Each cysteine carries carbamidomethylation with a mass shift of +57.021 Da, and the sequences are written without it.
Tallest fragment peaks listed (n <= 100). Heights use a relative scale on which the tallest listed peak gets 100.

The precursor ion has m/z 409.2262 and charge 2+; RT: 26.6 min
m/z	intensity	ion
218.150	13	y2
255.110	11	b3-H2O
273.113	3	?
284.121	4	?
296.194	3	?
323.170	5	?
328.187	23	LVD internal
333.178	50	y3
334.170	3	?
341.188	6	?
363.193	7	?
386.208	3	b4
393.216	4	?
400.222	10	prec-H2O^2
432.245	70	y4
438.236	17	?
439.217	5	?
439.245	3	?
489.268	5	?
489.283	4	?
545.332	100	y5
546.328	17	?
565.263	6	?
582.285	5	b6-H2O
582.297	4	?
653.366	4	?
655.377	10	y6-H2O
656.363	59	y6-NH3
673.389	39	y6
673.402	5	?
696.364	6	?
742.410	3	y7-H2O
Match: GSQLVDAK (prob. 99%)
Modifications: none
Chemical formula: C34H60N10O13
Theoretical neutral mass: 816.4341 Da
Precursor error: +4.5 ppm
Intensity explained: 78%
Bond coverage: 5 of 7
Residues whose order the peaks leave open: G1-S2, A7-K8

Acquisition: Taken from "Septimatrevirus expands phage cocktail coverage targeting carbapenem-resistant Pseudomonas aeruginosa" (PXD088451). Protein cleavage by trypsin. Analysis was carried out on timsTOF HT.